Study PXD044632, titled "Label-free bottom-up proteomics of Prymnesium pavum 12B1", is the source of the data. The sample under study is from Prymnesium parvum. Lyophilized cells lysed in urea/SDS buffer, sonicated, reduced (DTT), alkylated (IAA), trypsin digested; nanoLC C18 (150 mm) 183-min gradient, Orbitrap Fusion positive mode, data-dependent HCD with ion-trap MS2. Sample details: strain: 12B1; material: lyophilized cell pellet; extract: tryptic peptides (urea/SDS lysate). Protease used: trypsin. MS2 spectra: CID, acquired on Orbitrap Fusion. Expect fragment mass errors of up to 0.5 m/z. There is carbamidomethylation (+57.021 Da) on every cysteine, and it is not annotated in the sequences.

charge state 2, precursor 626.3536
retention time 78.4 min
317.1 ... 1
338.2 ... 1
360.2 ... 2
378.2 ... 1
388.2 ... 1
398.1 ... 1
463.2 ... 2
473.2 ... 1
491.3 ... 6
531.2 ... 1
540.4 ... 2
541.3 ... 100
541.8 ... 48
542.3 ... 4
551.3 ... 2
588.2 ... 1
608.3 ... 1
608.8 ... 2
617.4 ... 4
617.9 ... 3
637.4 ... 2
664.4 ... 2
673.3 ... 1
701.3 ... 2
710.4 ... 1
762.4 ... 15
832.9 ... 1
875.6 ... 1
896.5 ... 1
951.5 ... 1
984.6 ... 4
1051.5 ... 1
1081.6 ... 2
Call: GLPPSVLEAAAAR [0.99]
Molecular formula: C55H94N16O17; Theoretical neutral mass: 1250.6983 Da; Matched intensity: 51%; Source protein: oligopeptidase A (AB1Y20_021400, A0AB34JI59); Protein positions: 236-248; Taxon: Prymnesium parvum; Observed mass: 1250.693 Da; Order not shown by the fragments: G1-L2, P4-V6, L7-R13
Explained peaks: {"984.6": "y10+", "1081.6": "y11+", "541.3": "y11++", "551.3": "b6+", "617.4": "parent-H2O++"}